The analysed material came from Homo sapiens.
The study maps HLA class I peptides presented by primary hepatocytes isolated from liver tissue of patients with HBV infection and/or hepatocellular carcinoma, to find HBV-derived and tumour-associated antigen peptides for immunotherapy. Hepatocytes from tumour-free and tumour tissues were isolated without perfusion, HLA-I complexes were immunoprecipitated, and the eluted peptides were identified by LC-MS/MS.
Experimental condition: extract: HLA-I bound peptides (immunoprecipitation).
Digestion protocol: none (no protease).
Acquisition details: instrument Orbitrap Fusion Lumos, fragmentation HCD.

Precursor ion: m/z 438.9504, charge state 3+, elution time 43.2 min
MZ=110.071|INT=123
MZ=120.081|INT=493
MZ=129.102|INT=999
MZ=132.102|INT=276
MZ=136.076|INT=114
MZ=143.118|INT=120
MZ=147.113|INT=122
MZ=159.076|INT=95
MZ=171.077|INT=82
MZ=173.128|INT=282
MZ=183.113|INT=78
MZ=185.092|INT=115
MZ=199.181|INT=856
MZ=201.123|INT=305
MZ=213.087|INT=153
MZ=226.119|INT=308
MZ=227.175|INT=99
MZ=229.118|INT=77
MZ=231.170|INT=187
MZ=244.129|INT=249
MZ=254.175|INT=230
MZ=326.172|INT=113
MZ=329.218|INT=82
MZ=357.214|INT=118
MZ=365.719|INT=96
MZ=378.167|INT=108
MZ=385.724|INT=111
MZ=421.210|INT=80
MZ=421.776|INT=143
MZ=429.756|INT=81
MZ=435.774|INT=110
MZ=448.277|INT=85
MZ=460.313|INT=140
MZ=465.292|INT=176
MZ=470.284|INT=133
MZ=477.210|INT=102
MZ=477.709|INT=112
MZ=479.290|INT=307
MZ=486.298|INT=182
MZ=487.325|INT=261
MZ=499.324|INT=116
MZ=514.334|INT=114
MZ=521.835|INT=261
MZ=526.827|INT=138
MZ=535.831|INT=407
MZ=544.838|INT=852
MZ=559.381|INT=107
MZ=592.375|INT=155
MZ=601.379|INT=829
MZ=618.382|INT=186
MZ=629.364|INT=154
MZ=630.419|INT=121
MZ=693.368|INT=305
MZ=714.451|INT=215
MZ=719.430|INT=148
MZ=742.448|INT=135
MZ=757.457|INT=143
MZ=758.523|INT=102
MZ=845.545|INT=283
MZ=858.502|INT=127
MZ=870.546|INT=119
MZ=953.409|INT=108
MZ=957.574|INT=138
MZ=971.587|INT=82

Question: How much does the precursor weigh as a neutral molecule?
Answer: The neutral mass is 1313.829 Da, from (m/z − 1.00728) × 3.

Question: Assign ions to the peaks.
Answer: 132.102 (y1), 231.170 (y2), 460.313 (y4), 559.381 (y5), 630.419 (y6), 845.545 (y8), 487.325 (y9++), 544.838 (y10++), 601.379 (y11++), 227.175 (b2), 592.375 (b11++), 535.831 (y10-H2O++), 199.181 (a2), 329.218 (internal VKT), 357.214 (internal IDK)

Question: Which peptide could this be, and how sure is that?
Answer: IIDKSKAVKTVL
Probability: 99%

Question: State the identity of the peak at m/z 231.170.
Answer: You are looking at y2 at m/z 231.170, which corresponds to the last 2 residues (VL), charge 1+.

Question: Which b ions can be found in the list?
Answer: b2 and b11.

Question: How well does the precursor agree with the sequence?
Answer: The calculated m/z equals 438.9500; accordingly, the error equals +0.9 ppm.